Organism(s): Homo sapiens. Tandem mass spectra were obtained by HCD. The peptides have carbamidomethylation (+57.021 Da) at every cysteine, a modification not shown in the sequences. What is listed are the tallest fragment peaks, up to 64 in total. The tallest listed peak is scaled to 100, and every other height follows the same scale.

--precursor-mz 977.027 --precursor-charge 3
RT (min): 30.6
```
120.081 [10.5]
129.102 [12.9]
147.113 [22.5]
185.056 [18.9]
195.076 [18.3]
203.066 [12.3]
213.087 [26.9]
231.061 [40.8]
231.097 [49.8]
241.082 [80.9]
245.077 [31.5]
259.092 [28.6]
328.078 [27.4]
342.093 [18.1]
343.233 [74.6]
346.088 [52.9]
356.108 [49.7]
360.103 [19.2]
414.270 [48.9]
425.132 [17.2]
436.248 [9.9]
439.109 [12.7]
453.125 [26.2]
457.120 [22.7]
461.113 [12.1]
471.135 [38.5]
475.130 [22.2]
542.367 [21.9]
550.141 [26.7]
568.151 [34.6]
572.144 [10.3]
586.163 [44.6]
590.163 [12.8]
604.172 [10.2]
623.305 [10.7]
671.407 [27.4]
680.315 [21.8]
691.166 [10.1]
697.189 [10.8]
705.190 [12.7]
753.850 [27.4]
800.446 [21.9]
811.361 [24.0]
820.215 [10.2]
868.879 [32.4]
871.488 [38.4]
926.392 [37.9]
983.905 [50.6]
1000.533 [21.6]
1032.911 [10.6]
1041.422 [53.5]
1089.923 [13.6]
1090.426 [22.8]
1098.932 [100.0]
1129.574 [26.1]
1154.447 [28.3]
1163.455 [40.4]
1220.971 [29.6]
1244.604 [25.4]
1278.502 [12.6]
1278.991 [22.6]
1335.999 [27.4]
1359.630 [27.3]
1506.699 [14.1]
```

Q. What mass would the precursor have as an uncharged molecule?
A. 2928.059 Da, from (m/z − 1.00728) × 3.

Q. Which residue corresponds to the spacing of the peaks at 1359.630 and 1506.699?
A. Spacing 147.069 -> phenylalanine (F), residue mass 147.068.

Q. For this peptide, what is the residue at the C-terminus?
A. The residue is lysine (K).

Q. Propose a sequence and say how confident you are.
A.
1. EEDDDEDDDDDDFDDEEAEEKAPVK: very strong, 99%

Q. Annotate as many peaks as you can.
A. 1098.932 is y19^2, 241.082 is b2-H2O, 343.233 is y3, 1041.422 is y18^2, 346.088 is DDD internal, 983.905 is y17^2, 231.097 is a2, 356.108 is b3-H2O, 414.270 is y4, 586.163 is b5-H2O, 231.061 is DD internal, 1163.455 is y20^2, 471.135 is b4-H2O, 871.488 is y8, 926.392 is y16^2, 868.879 is y15^2, 245.077 is ED internal, 1220.971 is y21^2, 259.092 is b2, 1154.447 is y20-H2O^2, 1335.999 is y23^2, 753.850 is y13^2, 671.407 is y6, 1359.630 is y12, 1129.574 is y10, 1244.604 is y11, 811.361 is y14^2, 1090.426 is y19-NH3^2, 147.113 is y1, 475.130 is EDDD internal, 800.446 is y7, 542.367 is y5, 680.315 is y12^2, 1000.533 is y9, 360.103 is EDD internal, 342.093 is EDD-H2O internal, 1506.699 is y13, 1089.923 is y19-H2O^2, 129.102 is y1-H2O, 203.066 is DD-CO internal, 461.113 is DDDD internal, 1032.911 is y18-NH3^2, 120.081 is immonium F, 604.172 is b5, 436.248 is y8^2

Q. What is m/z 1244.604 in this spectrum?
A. mz=1244.604; ion=y11; description=the last 11 residues (DEEAEEKAPVK), charge 1+

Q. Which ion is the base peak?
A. Peak at m/z 1098.932, assigned y19^2: the last 19 residues (DDDDDDFDDEEAEEKAPVK), charge 2+.